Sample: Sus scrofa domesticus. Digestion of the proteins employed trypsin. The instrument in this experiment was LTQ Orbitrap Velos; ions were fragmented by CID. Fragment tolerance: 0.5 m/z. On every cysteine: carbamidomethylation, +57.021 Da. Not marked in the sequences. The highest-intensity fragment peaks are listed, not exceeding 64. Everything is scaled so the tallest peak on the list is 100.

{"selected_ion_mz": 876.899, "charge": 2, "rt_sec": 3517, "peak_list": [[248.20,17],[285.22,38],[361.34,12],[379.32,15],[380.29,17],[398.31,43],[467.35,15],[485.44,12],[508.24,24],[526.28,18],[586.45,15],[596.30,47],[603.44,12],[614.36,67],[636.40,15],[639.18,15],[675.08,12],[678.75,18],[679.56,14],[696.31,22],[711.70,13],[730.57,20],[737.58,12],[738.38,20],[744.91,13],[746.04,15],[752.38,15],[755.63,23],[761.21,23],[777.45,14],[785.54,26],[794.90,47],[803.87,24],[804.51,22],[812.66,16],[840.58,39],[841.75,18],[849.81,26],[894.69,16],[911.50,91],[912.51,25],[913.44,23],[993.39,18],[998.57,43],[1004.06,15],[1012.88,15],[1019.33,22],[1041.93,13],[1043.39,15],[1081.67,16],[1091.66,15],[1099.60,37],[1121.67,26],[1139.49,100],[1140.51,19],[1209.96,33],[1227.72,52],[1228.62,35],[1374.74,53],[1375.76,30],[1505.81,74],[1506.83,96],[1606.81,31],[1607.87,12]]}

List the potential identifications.
FHLSEPEASTQFMTQ
Match probability: 99%

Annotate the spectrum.
248.20	y2
379.32	y3
526.28	y4
913.44	y8
1139.49	y10
285.22	b2
398.31	b3
485.44	b4
614.36	b5
840.58	b7
911.50	b8
998.57	b9
1099.60	b10
1227.72	b11
1374.74	b12
1505.81	b13
1606.81	b14
508.24	y4-H2O
636.40	y5-H2O
738.38	y6-NH3
1121.67	y10-H2O
380.29	b3-H2O
467.35	b4-H2O
596.30	b5-H2O
1081.67	b10-H2O
586.45	a5
841.75	b7 13C
912.51	b8 13C
1140.51	y10 13C
1228.62	b11 13C
1375.76	b12 13C
1607.87	b14 13C

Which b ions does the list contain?
b2, b3, b4, b5, b7, b8, b9, b10, b11, b12, b13 and b14.

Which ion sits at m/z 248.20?
The ion at m/z 248.20 is y2, corresponding to the last 2 residues (TQ), charge 1+.